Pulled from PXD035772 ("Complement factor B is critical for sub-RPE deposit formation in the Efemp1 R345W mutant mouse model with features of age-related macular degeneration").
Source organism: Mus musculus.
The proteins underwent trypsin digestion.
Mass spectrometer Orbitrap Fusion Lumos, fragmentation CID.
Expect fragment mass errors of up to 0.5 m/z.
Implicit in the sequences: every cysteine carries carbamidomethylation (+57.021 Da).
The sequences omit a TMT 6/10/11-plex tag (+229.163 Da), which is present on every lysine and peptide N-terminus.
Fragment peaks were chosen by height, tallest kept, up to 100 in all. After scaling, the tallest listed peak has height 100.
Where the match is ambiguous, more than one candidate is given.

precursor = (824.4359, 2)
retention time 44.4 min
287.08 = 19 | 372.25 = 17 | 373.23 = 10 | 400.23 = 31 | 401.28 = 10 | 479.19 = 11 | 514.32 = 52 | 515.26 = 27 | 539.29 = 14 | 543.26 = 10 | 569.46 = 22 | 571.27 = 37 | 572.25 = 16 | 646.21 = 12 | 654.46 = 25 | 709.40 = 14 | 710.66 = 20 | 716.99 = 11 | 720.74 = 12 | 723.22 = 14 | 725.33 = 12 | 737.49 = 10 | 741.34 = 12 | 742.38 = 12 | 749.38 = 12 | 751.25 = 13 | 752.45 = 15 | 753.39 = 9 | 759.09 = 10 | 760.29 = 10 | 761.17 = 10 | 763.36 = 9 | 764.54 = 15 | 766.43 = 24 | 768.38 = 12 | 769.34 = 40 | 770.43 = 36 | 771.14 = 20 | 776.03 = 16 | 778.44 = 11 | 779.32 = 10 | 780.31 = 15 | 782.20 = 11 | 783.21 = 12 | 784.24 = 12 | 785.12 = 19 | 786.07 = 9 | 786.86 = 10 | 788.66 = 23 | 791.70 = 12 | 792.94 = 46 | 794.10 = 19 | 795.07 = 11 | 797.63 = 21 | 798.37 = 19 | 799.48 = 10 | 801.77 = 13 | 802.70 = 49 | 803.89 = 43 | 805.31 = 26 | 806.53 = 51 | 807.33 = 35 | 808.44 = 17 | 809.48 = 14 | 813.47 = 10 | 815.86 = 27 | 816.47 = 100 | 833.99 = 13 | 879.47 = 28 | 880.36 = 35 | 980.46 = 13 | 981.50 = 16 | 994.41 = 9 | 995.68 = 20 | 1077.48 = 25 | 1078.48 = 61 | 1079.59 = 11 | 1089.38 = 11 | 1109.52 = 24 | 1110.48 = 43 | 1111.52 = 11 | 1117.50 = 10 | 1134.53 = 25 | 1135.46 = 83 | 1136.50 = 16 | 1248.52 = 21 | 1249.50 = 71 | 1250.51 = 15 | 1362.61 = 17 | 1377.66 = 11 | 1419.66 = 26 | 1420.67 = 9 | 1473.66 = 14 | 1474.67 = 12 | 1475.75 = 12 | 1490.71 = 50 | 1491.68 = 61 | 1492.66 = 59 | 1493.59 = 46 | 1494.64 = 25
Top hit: GLNGPTGP[Oxidation]P[Oxidation]GPP[Oxidation]GPR (0.60)
Assigned peaks: 514.32 (b(3)), 769.34 (b(6)), 571.27 (b(4)), 400.23 (b(2)), 879.47 (y(9)), 805.31 (y(8)-NH3), 1077.48 (y(11)), 1134.53 (y(12)), 1109.52 (b(10)), 1248.52 (y(13)), 287.08 (b(1)), 372.25 (a(2)), 572.25 (b(4) iso1), 752.45 (b(6)-NH3), 709.40 (y(7)), 1473.66 (b(14)), 539.29 (y(5)), 980.46 (y(10)), 1474.67 (b(14) iso1), 741.34 (a(6)), 401.28 (b(2) iso1), 543.26 (a(4)), 1117.50 (y(12)-NH3), 753.39 (b(6)-NH3 iso1)